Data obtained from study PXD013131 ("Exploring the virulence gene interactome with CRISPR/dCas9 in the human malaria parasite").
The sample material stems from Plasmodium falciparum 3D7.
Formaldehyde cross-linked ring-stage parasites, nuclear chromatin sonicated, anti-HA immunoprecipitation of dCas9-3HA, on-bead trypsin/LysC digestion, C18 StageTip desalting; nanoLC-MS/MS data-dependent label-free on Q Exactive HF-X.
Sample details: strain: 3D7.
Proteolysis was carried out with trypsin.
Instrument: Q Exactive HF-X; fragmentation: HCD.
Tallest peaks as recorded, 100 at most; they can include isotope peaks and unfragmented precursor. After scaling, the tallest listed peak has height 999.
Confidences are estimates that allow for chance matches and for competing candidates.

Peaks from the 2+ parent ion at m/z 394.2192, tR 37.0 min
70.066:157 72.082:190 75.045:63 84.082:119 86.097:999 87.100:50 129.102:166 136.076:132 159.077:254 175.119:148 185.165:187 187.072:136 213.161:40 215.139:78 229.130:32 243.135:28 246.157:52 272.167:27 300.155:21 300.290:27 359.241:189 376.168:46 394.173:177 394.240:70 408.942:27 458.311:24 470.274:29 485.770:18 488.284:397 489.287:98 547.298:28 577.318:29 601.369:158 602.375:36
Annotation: y1 (175.12) | y2 (246.16) | y3 (359.24) | y4 (488.28) | y5 (601.37) | b2 (187.07) | b3 (300.16) | y2-NH3 (229.13) | y4-H2O (470.27) | a2 (159.08) | internal IE-CO (215.14) | internal IE (243.14) | immonium L/I (86.10) | immonium L/I 13C (87.10) | y4 13C (489.29) | y5 13C (602.38)
Proposed peptides: {"DAIEIAR": "99%"}
Monoisotopic mass: 786.4236 Da
Intensity explained: 64%
Cleavages seen: 5 of 6
Measured neutral mass: 786.424 Da